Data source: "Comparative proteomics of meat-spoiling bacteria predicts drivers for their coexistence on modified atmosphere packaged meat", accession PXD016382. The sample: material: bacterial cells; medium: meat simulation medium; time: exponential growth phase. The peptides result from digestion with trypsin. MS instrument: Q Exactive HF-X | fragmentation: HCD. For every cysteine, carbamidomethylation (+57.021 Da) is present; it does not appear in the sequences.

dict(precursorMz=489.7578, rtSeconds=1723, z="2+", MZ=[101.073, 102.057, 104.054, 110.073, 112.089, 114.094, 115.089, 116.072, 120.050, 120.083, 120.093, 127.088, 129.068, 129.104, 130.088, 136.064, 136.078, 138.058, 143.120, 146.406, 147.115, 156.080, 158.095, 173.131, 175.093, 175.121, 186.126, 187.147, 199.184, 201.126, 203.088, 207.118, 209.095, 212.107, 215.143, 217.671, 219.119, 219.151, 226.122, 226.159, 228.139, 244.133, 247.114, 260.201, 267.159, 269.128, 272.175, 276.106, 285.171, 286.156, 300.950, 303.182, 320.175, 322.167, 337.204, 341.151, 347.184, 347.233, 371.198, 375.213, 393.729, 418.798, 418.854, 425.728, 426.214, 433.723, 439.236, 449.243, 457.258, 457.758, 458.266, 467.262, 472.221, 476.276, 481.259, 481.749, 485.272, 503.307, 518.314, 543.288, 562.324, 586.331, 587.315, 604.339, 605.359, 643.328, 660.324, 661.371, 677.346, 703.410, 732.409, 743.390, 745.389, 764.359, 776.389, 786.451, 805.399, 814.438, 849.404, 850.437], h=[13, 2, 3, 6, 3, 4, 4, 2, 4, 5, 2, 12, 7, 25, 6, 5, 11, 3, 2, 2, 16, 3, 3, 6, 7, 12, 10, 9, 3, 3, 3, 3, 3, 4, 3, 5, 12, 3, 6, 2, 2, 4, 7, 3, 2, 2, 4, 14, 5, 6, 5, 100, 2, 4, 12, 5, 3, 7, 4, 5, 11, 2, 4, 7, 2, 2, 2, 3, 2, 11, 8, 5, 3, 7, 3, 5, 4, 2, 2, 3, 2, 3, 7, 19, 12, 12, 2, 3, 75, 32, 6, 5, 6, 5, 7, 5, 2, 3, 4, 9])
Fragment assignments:
147.115 → y1
260.201 → y2
347.233 → y3
476.276 → y4
604.339 → y5
703.410 → y6
850.437 → y7
425.728 → y7++
129.068 → b2
276.106 → b3
129.104 → y1-H2O
130.088 → y1-NH3
458.266 → y4-H2O
586.331 → y5-H2O
587.315 → y5-NH3
786.451 → y7-CH4SO
393.729 → y7-CH4SO++
212.107 → b3-CH4SO
439.236 → b5-CH4SO
101.073 → a2
457.758 → precursor-CH4SO++
102.057 → imm. E
104.054 → imm. M
Call: GAM[+15.9949]VQESLK
How sure: 99%
PTMs: oxidation on M3 | Formula: C40H71N11O15S | Calculated monoisotopic mass: 977.4852 Da | Mass error: +16.2 ppm | Bond coverage: 7 of 8 | Protein: Alpha-ketoacid dehydrogenase subunit beta (pdhB, A0A1D2LSI4) | Position in protein: 211-219 | Organism: Brochothrix thermosphacta | Measured neutral mass: 977.501 Da